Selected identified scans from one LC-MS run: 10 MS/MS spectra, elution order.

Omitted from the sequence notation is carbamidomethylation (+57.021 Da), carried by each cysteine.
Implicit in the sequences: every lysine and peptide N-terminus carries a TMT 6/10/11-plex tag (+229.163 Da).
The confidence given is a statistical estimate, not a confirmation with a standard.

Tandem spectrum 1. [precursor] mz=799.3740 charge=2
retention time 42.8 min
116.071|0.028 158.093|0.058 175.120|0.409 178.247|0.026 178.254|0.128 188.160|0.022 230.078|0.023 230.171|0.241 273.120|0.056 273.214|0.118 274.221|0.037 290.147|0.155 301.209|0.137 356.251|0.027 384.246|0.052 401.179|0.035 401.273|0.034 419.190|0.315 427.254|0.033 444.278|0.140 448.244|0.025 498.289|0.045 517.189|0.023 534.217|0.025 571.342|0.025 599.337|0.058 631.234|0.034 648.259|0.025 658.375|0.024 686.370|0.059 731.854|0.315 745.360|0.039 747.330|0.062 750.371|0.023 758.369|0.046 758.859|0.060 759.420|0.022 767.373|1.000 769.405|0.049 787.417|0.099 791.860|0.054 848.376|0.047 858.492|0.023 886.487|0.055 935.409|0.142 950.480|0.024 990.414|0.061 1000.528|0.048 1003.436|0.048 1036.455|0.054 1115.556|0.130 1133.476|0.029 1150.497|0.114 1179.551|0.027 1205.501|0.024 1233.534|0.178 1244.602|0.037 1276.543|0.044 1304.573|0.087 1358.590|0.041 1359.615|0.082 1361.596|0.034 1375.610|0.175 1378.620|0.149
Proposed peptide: AM[+15.9949]NTSTVNDEDR, probability 0.99
Calculated mass: 1596.7253 Da; Precursor mass error: +5.1 ppm; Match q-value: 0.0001
Peak identities:
| m/z | ion |
|---|---|
| 158.093 | y1-NH3+ |
| 175.120 | y1+ |
| 230.171 | tag ion |
| 273.120 | y2-NH3+ |
| 273.214 | a1+ |
| 290.147 | y2+ |
| 301.209 | b1+ |
| 384.246 | b2-CH4SO+ |
| 401.179 | y3-H2O+ |
| 419.190 | y3+ |
| 448.244 | b2+ |
| 498.289 | b3-CH4SO+ |
| 517.189 | y4-NH3+ |
| 534.217 | y4+ |
| 599.337 | b4-CH4SO+ |
| 631.234 | y5-NH3+ |
| 648.259 | y5+ |
| 686.370 | b5-CH4SO+ |
| 747.330 | y6+ |
| 750.371 | b5+ |
| 767.373 | p-CH4SO++ |
| 787.417 | b6-CH4SO+ |
| 848.376 | y7+ |
| 886.487 | b7-CH4SO+ |
| 935.409 | y8+ |
| 950.480 | b7+ |
| 1000.528 | b8-CH4SO+ |
| 1036.455 | y9+ |
| 1115.556 | b9-CH4SO+ |
| 1133.476 | y10-NH3+ |
| 1150.497 | y10+ |
| 1179.551 | b9+ |
| 1233.534 | y11-CH4SO+ |
| 1244.602 | b10-CH4SO+ |

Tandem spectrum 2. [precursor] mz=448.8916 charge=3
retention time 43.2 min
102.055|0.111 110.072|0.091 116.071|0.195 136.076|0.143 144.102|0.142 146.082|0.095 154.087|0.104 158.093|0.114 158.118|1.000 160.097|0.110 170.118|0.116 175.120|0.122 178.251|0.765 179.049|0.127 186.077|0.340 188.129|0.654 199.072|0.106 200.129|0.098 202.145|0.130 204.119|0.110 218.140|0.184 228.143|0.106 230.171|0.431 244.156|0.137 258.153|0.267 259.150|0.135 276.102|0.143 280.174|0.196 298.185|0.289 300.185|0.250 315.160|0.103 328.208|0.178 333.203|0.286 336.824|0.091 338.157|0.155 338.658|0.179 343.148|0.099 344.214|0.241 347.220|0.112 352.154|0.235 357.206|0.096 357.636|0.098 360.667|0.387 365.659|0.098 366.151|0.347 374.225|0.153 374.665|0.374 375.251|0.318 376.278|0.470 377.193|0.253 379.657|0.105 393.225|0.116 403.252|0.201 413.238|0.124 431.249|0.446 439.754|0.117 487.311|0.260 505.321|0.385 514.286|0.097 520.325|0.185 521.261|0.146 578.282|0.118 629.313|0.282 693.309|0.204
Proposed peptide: NSM[+15.9949]DM[+15.9949]EK, probability 0.99
Calculated mass: 1343.6467 Da; Precursor mass error: +4.7 ppm; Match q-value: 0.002
Peak identities:
| m/z | ion |
|---|---|
| 102.055 | Imm-E |
| 230.171 | tag ion |
| 244.156 | y2-H2O++ |
| 344.214 | b1+ |
| 376.278 | y1+ |
| 403.252 | a2+ |
| 413.238 | b2-H2O+ |
| 431.249 | b2+ |
| 487.311 | y2-H2O+ |
| 505.321 | y2+ |
| 514.286 | b3-CH4SO+ |
| 578.282 | b3+ |
| 629.313 | b4-CH4SO+ |
| 693.309 | b4+ |

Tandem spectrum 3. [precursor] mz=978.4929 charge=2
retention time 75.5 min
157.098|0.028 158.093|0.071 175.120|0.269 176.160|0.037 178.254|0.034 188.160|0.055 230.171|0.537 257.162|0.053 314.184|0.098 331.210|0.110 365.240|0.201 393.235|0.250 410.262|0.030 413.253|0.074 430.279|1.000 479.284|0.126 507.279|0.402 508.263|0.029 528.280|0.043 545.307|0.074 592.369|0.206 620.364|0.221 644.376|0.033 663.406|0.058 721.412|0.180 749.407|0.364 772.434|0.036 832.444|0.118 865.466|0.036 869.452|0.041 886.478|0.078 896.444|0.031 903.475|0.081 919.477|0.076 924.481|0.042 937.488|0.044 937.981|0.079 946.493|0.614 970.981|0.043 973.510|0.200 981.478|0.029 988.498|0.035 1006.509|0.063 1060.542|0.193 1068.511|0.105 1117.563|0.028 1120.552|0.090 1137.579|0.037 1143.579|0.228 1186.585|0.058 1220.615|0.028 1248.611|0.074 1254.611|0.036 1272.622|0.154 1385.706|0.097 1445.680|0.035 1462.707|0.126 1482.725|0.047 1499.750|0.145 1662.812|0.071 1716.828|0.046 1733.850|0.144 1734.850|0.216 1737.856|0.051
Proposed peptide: YNLEM[+15.9949]SSNQVDVGVR, probability 0.99
Calculated mass: 1954.9621 Da; Precursor mass error: +4.7 ppm; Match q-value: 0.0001
Peak identities:
| m/z | ion |
|---|---|
| 157.098 | int(VG) |
| 158.093 | y1-NH3+ |
| 175.120 | y1+ |
| 230.171 | tag ion |
| 257.162 | y2-NH3+ |
| 314.184 | y3-NH3+ |
| 331.210 | y3+ |
| 365.240 | a1+ |
| 393.235 | b1+ |
| 413.253 | y4-NH3+ |
| 430.279 | y4+ |
| 479.284 | a2+ |
| 507.279 | b2+ |
| 528.280 | y5-NH3+ |
| 545.307 | y5+ |
| 592.369 | a3+ |
| 620.364 | b3+ |
| 644.376 | y6+ |
| 721.412 | a4+ |
| 749.407 | b4+ |
| 772.434 | y7+ |
| 832.444 | b5-CH4SO+ |
| 869.452 | y8-NH3+ |
| 886.478 | y8+ |
| 896.444 | b5+ |
| 919.477 | b6-CH4SO+ |
| 946.493 | p-CH4SO++ |
| 973.510 | y9+ |
| 1006.509 | b7-CH4SO+ |
| 1060.542 | y10+ |
| 1120.552 | b8-CH4SO+ |
| 1143.579 | y11-CH4SO+ |
| 1248.611 | b9-CH4SO+ |
| 1272.622 | y12-CH4SO+ |
| 1385.706 | y13-CH4SO+ |
| 1462.707 | b11-CH4SO+ |
| 1499.750 | y14-CH4SO+ |

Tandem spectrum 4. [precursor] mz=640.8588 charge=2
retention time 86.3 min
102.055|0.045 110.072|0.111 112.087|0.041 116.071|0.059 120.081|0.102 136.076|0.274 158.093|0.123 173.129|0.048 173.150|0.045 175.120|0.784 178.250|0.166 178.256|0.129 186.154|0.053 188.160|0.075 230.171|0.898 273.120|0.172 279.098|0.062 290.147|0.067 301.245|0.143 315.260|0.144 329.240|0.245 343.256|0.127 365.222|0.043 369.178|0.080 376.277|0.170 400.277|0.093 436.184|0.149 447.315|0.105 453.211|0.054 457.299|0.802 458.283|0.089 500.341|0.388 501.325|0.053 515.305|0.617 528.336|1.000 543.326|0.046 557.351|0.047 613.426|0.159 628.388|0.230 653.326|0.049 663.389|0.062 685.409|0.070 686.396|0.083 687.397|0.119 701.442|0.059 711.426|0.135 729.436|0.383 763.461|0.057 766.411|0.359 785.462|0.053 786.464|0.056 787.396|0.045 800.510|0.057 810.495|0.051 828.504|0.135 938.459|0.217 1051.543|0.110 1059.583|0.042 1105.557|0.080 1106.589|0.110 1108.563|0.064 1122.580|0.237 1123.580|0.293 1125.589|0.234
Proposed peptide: LGDLTVYDR, probability 0.99
Calculated mass: 1279.6975 Da; Precursor mass error: +4.3 ppm; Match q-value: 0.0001
Peak identities:
| m/z | ion |
|---|---|
| 112.087 | Imm-R-NH3 |
| 136.076 | Imm-Y |
| 158.093 | y1-NH3+ |
| 175.120 | y1+ |
| 230.171 | tag ion |
| 273.120 | y2-NH3+ |
| 290.147 | y2+ |
| 315.260 | a1+ |
| 343.256 | b1+ |
| 400.277 | b2+ |
| 436.184 | y3-NH3+ |
| 453.211 | y3+ |
| 515.305 | b3+ |
| 628.388 | b4+ |
| 653.326 | y5+ |
| 701.442 | a5+ |
| 711.426 | b5-H2O+ |
| 729.436 | b5+ |
| 766.411 | y6+ |
| 800.510 | a6+ |
| 810.495 | b6-H2O+ |
| 828.504 | b6+ |
| 938.459 | y8+ |
| 1106.589 | b8+ |

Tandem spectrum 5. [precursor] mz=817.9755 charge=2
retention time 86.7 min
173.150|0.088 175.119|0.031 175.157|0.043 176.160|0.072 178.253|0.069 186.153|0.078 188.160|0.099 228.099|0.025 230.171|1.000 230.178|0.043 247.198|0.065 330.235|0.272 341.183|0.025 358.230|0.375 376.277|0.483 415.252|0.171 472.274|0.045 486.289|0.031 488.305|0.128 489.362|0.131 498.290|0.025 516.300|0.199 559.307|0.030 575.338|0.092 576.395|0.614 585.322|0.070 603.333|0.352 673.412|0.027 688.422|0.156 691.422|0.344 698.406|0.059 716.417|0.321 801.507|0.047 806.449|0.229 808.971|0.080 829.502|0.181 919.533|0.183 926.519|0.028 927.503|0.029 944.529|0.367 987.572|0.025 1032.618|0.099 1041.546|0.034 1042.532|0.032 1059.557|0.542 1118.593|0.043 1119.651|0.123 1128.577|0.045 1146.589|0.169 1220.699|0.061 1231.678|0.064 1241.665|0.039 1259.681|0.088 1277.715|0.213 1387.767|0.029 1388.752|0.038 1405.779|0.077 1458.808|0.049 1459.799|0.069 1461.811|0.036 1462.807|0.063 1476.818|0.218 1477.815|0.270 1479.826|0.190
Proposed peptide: QGTSLLDDSLK, probability 0.99
Calculated mass: 1633.9292 Da; Precursor mass error: +4.4 ppm; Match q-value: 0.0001
Peak identities:
| m/z | ion |
|---|---|
| 230.171 | tag ion |
| 330.235 | a1+ |
| 358.230 | b1+ |
| 376.277 | y1+ |
| 415.252 | b2+ |
| 488.305 | a3+ |
| 489.362 | y2+ |
| 498.290 | b3-H2O+ |
| 516.300 | b3+ |
| 575.338 | a4+ |
| 576.395 | y3+ |
| 585.322 | b4-H2O+ |
| 603.333 | b4+ |
| 673.412 | y4-H2O+ |
| 688.422 | a5+ |
| 691.422 | y4+ |
| 698.406 | b5-H2O+ |
| 716.417 | b5+ |
| 801.507 | a6+ |
| 806.449 | y5+ |
| 808.971 | p-H2O++ |
| 829.502 | b6+ |
| 919.533 | y6+ |
| 926.519 | b7-H2O+ |
| 927.503 | b7-NH3+ |
| 944.529 | b7+ |
| 1032.618 | y7+ |
| 1041.546 | b8-H2O+ |
| 1042.532 | b8-NH3+ |
| 1059.557 | b8+ |
| 1118.593 | a9+ |
| 1119.651 | y8+ |
| 1128.577 | b9-H2O+ |
| 1146.589 | b9+ |
| 1220.699 | y9+ |
| 1231.678 | a10+ |
| 1241.665 | b10-H2O+ |
| 1259.681 | b10+ |
| 1277.715 | y10+ |

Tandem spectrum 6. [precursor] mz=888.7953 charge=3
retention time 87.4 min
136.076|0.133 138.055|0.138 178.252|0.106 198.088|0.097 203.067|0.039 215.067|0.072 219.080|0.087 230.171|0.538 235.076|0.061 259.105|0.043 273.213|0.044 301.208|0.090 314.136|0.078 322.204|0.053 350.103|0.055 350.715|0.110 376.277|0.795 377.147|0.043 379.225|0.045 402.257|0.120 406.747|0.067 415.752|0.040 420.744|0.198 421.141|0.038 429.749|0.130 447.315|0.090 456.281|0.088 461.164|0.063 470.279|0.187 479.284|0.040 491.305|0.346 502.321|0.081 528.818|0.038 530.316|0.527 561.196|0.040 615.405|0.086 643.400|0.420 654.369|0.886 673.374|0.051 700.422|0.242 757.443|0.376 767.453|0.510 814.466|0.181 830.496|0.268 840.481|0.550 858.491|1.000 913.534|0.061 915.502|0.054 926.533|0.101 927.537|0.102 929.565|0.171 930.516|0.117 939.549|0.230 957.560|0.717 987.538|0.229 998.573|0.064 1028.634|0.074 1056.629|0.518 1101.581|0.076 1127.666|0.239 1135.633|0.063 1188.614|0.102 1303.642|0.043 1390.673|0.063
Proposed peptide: ATQLGGTVVAM[+15.9949]SDSNGYIYDK, probability 0.99
Calculated mass: 2663.3518 Da; Precursor mass error: +4.6 ppm; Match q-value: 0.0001
Peak identities:
| m/z | ion |
|---|---|
| 136.076 | Imm-Y |
| 203.067 | int(SD) |
| 219.080 | int(AM[+15.9949]) |
| 230.171 | tag ion |
| 235.076 | int(M[+15.9949]S) |
| 259.105 | int(SNG) |
| 273.213 | a1+ |
| 301.208 | b1+ |
| 350.103 | int(M[+15.9949]SD) |
| 376.277 | y1+ |
| 402.257 | b2+ |
| 421.141 | int(AM[+15.9949]SD) |
| 491.305 | y2+ |
| 502.321 | a3+ |
| 530.316 | b3+ |
| 615.405 | a4+ |
| 643.400 | b4+ |
| 654.369 | y3+ |
| 700.422 | b5+ |
| 757.443 | b6+ |
| 767.453 | y4+ |
| 830.496 | a7+ |
| 840.481 | b7-H2O+ |
| 858.491 | b7+ |
| 929.565 | a8+ |
| 930.516 | y5+ |
| 939.549 | b8-H2O+ |
| 957.560 | b8+ |
| 987.538 | y6+ |
| 1028.634 | a9+ |
| 1056.629 | b9+ |
| 1101.581 | y7+ |
| 1127.666 | b10+ |
| 1188.614 | y8+ |
| 1303.642 | y9+ |
| 1390.673 | y10+ |

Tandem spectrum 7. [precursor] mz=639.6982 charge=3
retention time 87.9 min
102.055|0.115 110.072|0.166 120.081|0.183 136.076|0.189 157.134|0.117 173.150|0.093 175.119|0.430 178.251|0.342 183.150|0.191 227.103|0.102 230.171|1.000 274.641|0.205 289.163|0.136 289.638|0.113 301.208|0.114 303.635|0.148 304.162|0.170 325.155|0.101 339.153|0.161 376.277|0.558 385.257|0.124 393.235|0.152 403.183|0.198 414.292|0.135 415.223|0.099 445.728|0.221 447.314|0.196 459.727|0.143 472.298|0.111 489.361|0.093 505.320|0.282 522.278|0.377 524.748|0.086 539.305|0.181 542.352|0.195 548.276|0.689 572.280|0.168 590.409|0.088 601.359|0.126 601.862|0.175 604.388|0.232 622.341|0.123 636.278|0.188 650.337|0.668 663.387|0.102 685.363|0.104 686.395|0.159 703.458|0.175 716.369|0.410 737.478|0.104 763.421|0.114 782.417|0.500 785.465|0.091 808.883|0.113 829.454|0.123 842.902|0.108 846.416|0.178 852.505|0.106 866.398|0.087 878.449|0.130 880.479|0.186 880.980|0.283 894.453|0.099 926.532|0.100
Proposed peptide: IEEDLANLKEER, probability 0.90
Calculated mass: 1916.0621 Da; Precursor mass error: +5.6 ppm; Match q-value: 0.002
Peak identities:
| m/z | ion |
|---|---|
| 102.055 | Imm-E |
| 175.119 | y1+ |
| 230.171 | tag ion |
| 304.162 | y2+ |
| 472.298 | b2+ |
| 601.359 | y8++ |
| 601.862 | y8++ iso1 |
| 716.369 | b4+ |
| 829.454 | b5+ |

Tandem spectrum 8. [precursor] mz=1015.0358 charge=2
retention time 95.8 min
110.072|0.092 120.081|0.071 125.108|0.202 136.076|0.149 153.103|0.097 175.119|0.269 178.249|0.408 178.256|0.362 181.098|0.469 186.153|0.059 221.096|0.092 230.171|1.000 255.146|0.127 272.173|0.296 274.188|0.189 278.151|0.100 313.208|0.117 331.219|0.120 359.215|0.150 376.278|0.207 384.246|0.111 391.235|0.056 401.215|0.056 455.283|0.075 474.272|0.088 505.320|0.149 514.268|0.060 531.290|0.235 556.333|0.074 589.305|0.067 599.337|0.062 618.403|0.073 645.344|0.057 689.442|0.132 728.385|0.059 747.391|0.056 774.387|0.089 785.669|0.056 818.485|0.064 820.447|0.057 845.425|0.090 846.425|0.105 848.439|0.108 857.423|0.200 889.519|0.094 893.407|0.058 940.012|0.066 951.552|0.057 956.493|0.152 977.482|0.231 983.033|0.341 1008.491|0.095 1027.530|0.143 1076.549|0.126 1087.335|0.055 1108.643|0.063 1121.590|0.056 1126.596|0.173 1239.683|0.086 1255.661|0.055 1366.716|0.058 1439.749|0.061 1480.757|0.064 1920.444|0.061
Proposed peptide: PASNEEVAVLLEM[+15.9949]EPR, probability 0.90
Calculated mass: 2028.0400 Da; Precursor mass error: +8.4 ppm
Peak identities:
| m/z | ion |
|---|---|
| 175.119 | y1+ |
| 230.171 | tag ion |
| 255.146 | y2-NH3+ |
| 272.173 | y2+ |
| 401.215 | y3+ |
| 599.337 | b4+ |
| 728.385 | b5+ |
| 857.423 | b6+ |
| 956.493 | b7+ |
| 983.033 | p-CH4SO++ |
| 1027.530 | b8+ |
| 1108.643 | y10-CH4SO+ |
| 1126.596 | b9+ |
| 1239.683 | b10+ |

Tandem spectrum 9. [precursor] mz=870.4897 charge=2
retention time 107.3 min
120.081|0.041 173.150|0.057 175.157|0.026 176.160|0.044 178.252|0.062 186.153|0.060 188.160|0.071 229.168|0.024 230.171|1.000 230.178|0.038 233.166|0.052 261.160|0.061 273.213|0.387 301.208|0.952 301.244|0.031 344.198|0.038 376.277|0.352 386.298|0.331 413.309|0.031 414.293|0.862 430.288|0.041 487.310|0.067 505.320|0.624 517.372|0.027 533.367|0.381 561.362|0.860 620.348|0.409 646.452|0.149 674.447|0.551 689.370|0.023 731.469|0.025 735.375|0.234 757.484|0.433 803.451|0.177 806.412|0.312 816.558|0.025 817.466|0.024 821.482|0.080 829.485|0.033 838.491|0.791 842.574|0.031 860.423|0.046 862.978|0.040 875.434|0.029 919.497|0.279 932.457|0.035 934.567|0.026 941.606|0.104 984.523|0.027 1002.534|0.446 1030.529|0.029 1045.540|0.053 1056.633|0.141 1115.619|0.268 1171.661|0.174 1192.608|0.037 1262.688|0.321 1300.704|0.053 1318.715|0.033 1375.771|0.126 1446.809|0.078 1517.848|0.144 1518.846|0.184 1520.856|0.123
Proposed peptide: AIFLM[+15.9949]LADDEK, probability 0.99
Calculated mass: 1738.9581 Da; Precursor mass error: +3.9 ppm; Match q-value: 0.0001
Peak identities:
| m/z | ion |
|---|---|
| 120.081 | Imm-F |
| 230.171 | tag ion |
| 233.166 | int(IF-CO) |
| 261.160 | int(IF) |
| 273.213 | a1+ |
| 301.208 | b1+ |
| 376.277 | y1+ |
| 386.298 | a2+ |
| 414.293 | b2+ |
| 487.310 | y2-H2O+ |
| 505.320 | y2+ |
| 533.367 | a3+ |
| 561.362 | b3+ |
| 620.348 | y3+ |
| 646.452 | a4+ |
| 674.447 | b4+ |
| 735.375 | y4+ |
| 757.484 | b5-CH4SO+ |
| 806.412 | y5+ |
| 821.482 | b5+ |
| 838.491 | p-CH4SO++ |
| 919.497 | y6+ |
| 934.567 | b6+ |
| 941.606 | b7-CH4SO+ |
| 1002.534 | y7-CH4SO+ |
| 1056.633 | b8-CH4SO+ |
| 1115.619 | y8-CH4SO+ |
| 1171.661 | b9-CH4SO+ |
| 1262.688 | y9-CH4SO+ |
| 1300.704 | b10-CH4SO+ |
| 1375.771 | y10-CH4SO+ |

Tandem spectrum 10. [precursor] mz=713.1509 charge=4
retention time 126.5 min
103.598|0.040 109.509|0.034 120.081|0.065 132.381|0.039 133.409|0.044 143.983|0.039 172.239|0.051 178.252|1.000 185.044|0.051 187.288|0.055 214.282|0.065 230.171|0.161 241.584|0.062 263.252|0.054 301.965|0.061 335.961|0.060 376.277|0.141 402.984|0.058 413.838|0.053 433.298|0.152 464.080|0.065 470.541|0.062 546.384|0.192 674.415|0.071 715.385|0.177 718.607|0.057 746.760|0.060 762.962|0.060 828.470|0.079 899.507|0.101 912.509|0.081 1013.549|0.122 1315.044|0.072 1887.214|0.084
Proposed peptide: DAIGEIANISM[+15.9949]GTAATTLSQLLGK, probability 0.90
Calculated mass: 2848.5622 Da; Precursor mass error: +4.3 ppm; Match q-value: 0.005
Peak identities:
| m/z | ion |
|---|---|
| 230.171 | tag ion |
| 376.277 | y1+ |
| 433.298 | y2+ |
| 546.384 | y3+ |
| 715.385 | b5+ |
| 828.470 | b6+ |
| 899.507 | b7+ |
| 1013.549 | b8+ |

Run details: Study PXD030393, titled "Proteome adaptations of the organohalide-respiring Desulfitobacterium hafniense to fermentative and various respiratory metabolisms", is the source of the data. The sample originates from Desulfitobacterium hafniense DCB-2. Sample details: strain: DCB-2; material: cells; extract: OFF-Gel peptide fraction; fraction: 01. The sample was digested using trypsin. The instrument was Orbitrap Fusion Lumos, and the fragmentation method was HCD.